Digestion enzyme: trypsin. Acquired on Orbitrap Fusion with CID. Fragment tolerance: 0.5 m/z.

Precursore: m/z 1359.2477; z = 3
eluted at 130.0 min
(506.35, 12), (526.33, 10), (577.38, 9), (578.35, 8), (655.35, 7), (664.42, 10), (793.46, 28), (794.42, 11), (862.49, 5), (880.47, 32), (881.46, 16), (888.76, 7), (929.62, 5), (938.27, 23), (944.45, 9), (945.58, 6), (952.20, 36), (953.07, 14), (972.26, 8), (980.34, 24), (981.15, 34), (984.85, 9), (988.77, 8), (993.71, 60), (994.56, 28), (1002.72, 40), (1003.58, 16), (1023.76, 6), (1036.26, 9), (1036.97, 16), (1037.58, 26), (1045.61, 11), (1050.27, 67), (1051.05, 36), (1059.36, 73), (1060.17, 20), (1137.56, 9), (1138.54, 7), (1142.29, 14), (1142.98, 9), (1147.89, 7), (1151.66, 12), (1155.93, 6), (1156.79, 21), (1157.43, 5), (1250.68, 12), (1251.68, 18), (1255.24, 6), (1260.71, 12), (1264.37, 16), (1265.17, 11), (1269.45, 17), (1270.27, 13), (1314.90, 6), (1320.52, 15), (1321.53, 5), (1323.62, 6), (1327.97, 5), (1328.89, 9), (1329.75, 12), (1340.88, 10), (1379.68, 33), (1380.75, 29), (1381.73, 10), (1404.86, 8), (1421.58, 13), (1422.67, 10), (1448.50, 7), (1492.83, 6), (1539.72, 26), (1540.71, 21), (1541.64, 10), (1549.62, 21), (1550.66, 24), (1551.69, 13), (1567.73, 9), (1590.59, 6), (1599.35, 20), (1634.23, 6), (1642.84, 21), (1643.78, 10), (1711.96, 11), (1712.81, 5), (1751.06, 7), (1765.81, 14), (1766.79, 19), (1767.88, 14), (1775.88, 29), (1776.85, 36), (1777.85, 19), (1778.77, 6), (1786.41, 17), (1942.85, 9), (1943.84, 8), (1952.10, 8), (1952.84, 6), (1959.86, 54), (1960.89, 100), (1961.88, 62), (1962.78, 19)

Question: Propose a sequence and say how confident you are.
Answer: [TMT6plex]-FEASESPC[Carbamidomethyl]LEC[Carbamidomethyl]PEHTLPSPEGATSC[Carbamidomethyl]EC[Carbamidomethyl]EEGFFR - confident

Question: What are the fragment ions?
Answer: 526.33 (y4), 655.35 (y5 +E), 944.45 (y7 +C[Carbamidomethyl]E), 1320.52 (y10 +SC[Carbamidomethyl]E), 1421.58 (y11 +T), 1492.83 (y12 +A), 1549.62 (y13 +G), 1959.86 (y17), 1036.97 (y18++ +L), 1155.93 (y20++ +HT), 1269.45 (y22++ +PE), 506.35 (b2 +[TMT6plex]-FE), 577.38 (b3 +A), 664.42 (b4 +S), 793.46 (b5 +E), 880.47 (b6 +S), 1137.56 (b8 +PC[Carbamidomethyl]), 1250.68 (b9 +L), 1379.68 (b10 +E), 1539.72 (b11 +C[Carbamidomethyl]), 1765.81 (b13 +PE), 952.20 (b14++ +H), 1002.72 (b15++ +T), 1059.36 (b16++ +L), 1264.37 (b20++), 1404.86 (y24-H2O++), 1776.85 (y31-H2O++), 862.49 (b6-H2O), 1050.27 (b16-H2O++), 1142.29 (b18-H2O++), 1255.24 (b20-H2O++), 1766.79 (b29-H2O++), 1775.88 (b29++ or y15), 794.42 (b5 iso1), 881.46 (b6 iso1), 945.58 (y7 iso1), 1138.54 (b8 iso1), 1321.53 (y10 iso1), 1380.75 (b10 iso1), 1422.67 (y11 iso1), 1540.71 (b11 iso1)

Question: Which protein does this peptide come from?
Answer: Ephrin type-A receptor 2 (EPHA2, P29317), residues 283 to 315.

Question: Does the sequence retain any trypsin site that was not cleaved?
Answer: Zero missed sites.

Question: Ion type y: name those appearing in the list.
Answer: y4, y5, y7, y10, y11, y12, y13, y17, y18, y20 and y22.